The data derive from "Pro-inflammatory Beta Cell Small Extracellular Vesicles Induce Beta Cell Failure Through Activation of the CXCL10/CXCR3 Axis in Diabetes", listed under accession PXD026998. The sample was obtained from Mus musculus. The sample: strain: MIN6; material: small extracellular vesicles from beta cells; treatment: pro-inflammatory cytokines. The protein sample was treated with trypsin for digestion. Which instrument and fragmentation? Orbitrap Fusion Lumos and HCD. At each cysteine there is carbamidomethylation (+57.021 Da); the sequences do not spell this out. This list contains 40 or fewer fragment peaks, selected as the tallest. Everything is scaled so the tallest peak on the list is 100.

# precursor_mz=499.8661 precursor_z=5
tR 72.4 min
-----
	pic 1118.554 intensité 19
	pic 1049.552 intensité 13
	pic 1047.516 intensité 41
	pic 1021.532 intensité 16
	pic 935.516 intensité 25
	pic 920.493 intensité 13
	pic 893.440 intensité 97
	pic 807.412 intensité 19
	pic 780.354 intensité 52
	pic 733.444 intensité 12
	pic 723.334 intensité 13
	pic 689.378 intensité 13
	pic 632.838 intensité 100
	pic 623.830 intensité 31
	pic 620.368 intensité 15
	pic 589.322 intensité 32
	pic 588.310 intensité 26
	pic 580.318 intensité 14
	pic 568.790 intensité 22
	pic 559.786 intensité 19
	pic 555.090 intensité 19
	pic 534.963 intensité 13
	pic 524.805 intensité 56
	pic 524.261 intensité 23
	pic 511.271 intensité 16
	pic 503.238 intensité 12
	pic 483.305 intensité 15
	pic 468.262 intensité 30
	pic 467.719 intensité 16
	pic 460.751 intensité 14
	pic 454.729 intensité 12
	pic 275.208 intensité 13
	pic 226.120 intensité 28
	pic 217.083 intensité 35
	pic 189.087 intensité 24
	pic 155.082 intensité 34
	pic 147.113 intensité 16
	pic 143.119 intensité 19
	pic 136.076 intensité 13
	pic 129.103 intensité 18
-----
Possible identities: no confident match
Measured neutral mass: 2494.294 Da